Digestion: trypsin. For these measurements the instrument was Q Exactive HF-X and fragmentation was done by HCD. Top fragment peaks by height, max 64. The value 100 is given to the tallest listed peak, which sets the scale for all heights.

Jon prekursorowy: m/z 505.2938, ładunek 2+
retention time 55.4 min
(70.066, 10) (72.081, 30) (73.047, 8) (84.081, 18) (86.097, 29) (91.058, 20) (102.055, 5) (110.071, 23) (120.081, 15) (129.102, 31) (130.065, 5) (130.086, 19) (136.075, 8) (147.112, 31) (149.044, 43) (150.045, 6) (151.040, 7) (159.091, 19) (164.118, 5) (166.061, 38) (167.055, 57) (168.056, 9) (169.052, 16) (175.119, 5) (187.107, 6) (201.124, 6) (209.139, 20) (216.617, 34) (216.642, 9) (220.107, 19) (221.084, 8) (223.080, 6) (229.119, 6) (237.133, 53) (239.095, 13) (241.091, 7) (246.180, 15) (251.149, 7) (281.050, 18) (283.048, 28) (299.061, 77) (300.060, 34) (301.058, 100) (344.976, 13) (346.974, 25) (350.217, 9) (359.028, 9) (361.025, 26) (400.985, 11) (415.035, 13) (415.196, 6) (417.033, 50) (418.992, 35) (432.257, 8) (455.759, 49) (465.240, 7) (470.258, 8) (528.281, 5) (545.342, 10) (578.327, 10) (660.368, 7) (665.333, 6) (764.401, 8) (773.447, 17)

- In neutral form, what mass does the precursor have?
  1008.573 Da, from (m/z − 1.00728) × 2.

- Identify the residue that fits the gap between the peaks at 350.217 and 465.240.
  Measured gap 115.023 versus residue mass 115.027: a match to aspartate (D).

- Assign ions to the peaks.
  {"y(1)": 147.112, "y(2)": 246.180, "y(3)": 432.257, "y(4)": 545.342, "y(5)": 660.368, "y(6)": 773.447, "y(7)²⁺": 455.759, "b(2)": 237.133, "b(3)": 350.217, "b(4)": 465.240, "b(5)": 578.327, "b(6)": 764.401, "y(1)-H2O": 129.102, "y(1)-NH3": 130.086, "a(2)": 209.139, "DLW internal": 415.196, "LDLW internal": 528.281, "imm(V)": 72.081, "imm(K-NH3)": 84.081, "imm(L/I)": 86.097, "imm(H)": 110.071, "imm(W)": 159.091}

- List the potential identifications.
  {"VHLDLWVK": "near certain"}

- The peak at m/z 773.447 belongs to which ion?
  m/z: 773.447 | Ion: y(6) | Description: the last 6 residues (LDLWVK), charge 1+

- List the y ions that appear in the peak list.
  y1, y2, y3, y4, y5, y6 and y7.

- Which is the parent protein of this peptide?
  Nucleolar transcription factor 1 (Ubtf, P25976), residues 628 to 635.

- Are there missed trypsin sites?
  Zero missed sites.